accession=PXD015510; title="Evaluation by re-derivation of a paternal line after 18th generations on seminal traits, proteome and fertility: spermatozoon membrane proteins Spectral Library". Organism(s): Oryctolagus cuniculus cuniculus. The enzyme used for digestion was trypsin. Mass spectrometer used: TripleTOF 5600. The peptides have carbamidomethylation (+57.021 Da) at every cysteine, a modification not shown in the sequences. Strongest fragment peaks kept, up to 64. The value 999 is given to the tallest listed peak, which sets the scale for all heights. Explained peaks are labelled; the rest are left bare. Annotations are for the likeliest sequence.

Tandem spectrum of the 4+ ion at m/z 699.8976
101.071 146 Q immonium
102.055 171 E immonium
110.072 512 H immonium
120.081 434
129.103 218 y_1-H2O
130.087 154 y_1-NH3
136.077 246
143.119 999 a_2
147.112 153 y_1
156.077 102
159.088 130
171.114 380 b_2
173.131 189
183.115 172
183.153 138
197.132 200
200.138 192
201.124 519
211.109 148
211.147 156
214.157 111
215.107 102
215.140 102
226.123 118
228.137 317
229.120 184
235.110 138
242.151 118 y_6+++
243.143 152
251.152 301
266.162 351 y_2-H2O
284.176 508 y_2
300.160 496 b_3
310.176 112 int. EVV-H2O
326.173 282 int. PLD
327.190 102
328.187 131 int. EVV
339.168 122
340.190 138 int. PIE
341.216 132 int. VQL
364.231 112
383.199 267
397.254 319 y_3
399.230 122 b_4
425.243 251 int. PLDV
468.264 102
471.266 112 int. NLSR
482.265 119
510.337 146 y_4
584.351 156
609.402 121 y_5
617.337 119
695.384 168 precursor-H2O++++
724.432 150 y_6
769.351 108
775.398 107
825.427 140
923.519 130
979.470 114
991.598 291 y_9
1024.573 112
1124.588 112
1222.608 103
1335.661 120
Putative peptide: GIEVVQLNLSRPIEEQGPLDVIIHK (prob. 90%)
Mods: none; Formula: C125H210N34O38; Theoretical neutral mass: 2795.5545 Da; Precursor error: +2.4 ppm; Explained intensity: 52%; Bonds covered: 10 of 24; Protein's organism: Oryctolagus cuniculus